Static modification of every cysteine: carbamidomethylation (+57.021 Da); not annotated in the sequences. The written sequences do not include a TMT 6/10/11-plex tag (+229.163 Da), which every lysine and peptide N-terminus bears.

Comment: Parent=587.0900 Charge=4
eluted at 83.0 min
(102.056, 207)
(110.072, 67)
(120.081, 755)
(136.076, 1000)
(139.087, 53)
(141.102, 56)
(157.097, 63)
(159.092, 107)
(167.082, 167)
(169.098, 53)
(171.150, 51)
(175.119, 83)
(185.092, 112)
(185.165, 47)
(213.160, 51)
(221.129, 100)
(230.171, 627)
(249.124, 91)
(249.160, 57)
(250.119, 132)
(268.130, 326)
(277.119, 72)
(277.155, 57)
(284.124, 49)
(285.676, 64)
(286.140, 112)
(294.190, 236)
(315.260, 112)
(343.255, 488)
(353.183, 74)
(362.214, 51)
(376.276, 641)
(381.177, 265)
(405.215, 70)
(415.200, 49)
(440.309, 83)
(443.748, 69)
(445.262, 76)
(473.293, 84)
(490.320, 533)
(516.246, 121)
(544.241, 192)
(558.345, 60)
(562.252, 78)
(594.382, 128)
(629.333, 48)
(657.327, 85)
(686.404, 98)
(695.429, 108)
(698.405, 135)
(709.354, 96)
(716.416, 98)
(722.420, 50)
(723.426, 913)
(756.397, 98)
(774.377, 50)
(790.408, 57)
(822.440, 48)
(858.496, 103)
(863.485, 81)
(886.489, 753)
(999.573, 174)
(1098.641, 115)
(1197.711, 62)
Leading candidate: LPPGEYIVVPSTFEPNK - 90%
Mods: only the fixed ones; Intensity explained: 85%; Bonds covered: 13 of 16; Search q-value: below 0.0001; Source protein: Calpain-1 catalytic subunit (Capn1, O35350); Taxon: Mus musculus
Annotated peaks:
mz,ion
376.276,y1
490.320,y2
294.190,y3 2+
716.416,y4
863.485,y5
343.255,b1
440.309,b2
594.382,b4
723.426,b5
886.489,b6
999.573,b7
1098.641,b8
1197.711,b9
473.293,y2-NH3
285.676,y3-NH3 2+
698.405,y4-H2O
315.260,a1
695.429,a5
858.496,a6
157.097,int. PS-CO
167.082,int. PS-H2O
185.092,int. PS
185.165,int. IV-CO
213.160,int. IV
221.129,int. TF-CO
249.124,int. TF
249.160,int. YI-CO
268.130,int. PST-H2O
277.119,int. FE
277.155,int. YI
284.124,int. PGE
286.140,int. PST
381.177,int. PPGE
544.241,int. PPGEY
562.252,int. PSTFE
657.327,int. PPGEYI
102.056,immonium E
120.081,immonium F
136.076,immonium Y
230.171,intact tag

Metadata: Organism(s): Mus musculus. Experimental condition: material: skeletal muscle. The enzyme used for digestion was trypsin. MS used: Q Exactive HF.